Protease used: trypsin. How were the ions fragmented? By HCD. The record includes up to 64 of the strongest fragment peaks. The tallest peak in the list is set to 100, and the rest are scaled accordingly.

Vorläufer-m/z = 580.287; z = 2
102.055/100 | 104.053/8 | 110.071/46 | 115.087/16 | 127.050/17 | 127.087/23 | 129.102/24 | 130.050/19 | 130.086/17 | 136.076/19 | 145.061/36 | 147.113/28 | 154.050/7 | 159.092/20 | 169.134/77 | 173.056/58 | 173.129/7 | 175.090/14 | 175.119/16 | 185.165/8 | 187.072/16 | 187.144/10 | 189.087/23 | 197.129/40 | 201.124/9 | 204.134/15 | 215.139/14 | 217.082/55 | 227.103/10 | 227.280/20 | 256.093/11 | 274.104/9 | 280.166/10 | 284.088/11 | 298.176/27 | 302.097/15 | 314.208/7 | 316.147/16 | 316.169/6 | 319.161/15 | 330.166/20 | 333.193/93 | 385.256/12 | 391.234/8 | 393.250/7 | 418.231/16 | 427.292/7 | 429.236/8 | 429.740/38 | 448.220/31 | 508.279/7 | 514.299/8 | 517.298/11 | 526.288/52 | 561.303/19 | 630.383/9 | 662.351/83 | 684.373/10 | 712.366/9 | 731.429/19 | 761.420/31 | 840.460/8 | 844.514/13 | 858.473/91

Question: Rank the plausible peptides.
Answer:
- DGEPVTLDWK (99%)

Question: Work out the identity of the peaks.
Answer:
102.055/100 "immonium E" | 104.053/8 "?" | 110.071/46 "?" | 115.087/16 "?" | 127.050/17 "?" | 127.087/23 "?" | 129.102/24 "y1-18" | 130.050/19 "?" | 130.086/17 "y1-17" | 136.076/19 "?" | 145.061/36 "a2" | 147.113/28 "y1" | 154.050/7 "?" | 159.092/20 "immonium W" | 169.134/77 "?" | 173.056/58 "b2" | 173.129/7 "?" | 175.090/14 "?" | 175.119/16 "?" | 185.165/8 "?" | 187.072/16 "?" | 187.144/10 "?" | 189.087/23 "?" | 197.129/40 "?" | 201.124/9 "?" | 204.134/15 "?" | 215.139/14 "?" | 217.082/55 "?" | 227.103/10 "?" | 227.280/20 "?" | 256.093/11 "?" | 274.104/9 "a3" | 280.166/10 "int(PVT-18)" | 284.088/11 "b3-18" | 298.176/27 "int(PVT)" | 302.097/15 "b3" | 314.208/7 "int(VTL)" | 316.147/16 "?" | 316.169/6 "y2-17" | 319.161/15 "?" | 330.166/20 "int(TLD)" | 333.193/93 "y2" | 385.256/12 "?" | 391.234/8 "?" | 393.250/7 "?" | 418.231/16 "?" | 427.292/7 "?" | 429.236/8 "int(VTLD)" | 429.740/38 "y7^2" | 448.220/31 "y3" | 508.279/7 "?" | 514.299/8 "?" | 517.298/11 "?" | 526.288/52 "int(PVTLD)" | 561.303/19 "y4" | 630.383/9 "?" | 662.351/83 "y5" | 684.373/10 "?" | 712.366/9 "int(PVTLDW)" | 731.429/19 "?" | 761.420/31 "y6" | 840.460/8 "y7-18" | 844.514/13 "?" | 858.473/91 "y7"